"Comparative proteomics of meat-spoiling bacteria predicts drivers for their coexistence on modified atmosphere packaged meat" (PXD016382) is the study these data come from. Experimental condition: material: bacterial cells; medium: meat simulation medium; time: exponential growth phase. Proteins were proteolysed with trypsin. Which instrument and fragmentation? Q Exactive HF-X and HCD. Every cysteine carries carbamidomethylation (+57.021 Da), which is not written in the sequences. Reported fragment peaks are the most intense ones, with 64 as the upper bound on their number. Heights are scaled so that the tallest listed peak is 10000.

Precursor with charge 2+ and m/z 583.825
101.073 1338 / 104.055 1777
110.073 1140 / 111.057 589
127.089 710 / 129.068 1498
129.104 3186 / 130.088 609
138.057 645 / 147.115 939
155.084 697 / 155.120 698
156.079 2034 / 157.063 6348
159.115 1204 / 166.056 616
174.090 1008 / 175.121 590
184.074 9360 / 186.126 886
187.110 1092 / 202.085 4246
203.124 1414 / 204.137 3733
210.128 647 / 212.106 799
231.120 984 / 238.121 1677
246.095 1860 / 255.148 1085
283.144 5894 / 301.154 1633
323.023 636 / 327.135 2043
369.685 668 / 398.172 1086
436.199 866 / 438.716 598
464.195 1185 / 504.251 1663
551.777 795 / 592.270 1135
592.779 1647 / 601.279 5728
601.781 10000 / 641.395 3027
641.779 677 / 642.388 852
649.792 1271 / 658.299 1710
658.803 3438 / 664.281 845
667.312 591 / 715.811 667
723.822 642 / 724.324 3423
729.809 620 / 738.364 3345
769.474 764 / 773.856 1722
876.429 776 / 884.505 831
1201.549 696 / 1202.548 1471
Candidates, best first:
#1 GPQDKPVNGVR, fairly confident
Modifications: none; Molecular formula: C49H83N17O16; Calculated mass: 1165.6204 Da; Backbone bonds with an ion: 4 of 10; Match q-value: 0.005; Protein: Peptidyl-prolyl cis-trans isomerase (CKN69_05290, A0A2R8A264); Protein positions: 179-189; Neutral mass: 1165.635 Da
Interpreted peaks: Imm-Q = 101.073 | a2 = 127.089 | b2 = 155.084 | y1 = 175.121 | a3 = 255.148 | b3 = 283.144 | b4 = 398.172 | b9-NH3 2+ = 438.716 | y7 = 769.474 | b9-NH3 = 876.429 | y8 = 884.505